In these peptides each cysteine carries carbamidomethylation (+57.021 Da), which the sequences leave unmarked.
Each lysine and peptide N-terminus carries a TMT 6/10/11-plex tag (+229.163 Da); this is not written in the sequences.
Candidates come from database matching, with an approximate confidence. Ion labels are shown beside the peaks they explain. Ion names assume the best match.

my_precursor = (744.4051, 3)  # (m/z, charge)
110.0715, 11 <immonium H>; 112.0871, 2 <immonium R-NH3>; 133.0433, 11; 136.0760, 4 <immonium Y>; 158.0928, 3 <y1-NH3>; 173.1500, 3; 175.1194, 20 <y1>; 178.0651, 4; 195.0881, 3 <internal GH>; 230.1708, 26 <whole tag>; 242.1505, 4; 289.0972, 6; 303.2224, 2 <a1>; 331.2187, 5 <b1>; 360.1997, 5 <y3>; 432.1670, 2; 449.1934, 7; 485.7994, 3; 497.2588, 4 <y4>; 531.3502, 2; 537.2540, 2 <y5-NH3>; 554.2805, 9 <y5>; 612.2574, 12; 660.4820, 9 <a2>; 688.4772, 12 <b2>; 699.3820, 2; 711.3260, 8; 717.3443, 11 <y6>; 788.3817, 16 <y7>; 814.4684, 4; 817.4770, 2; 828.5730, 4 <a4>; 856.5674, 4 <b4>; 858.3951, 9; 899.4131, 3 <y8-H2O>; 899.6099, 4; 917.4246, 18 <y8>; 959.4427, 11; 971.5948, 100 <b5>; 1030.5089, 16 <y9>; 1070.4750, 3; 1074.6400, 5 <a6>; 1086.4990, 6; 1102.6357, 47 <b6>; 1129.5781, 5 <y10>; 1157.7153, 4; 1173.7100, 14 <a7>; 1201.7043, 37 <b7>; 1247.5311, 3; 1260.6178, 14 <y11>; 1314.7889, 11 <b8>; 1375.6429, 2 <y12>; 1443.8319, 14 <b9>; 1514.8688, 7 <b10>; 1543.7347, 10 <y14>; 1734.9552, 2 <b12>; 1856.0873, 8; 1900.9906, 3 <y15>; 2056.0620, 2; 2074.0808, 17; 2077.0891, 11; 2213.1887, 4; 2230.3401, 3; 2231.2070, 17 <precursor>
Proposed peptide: TKPADMVIEAYGHGQR
Reliability: 99%
Molecular formula: C92[13C]8H161N25[15N]2O28S
Theoretical neutral mass: 2230.1934 Da
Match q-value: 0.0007
Source protein: Pyridoxal phosphate homeostasis protein (PLPBP, O94903)
Residues: 48-63
Species: Homo sapiens

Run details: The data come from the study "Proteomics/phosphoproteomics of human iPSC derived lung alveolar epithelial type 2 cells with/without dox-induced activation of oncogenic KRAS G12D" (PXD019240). The sample was prepared from Homo sapiens. The protease here was trypsin. The instrument used was Q Exactive HF-X. These are deconvoluted peaks, so an ion of higher charge, the precursor included, can appear at its 1+ m/z.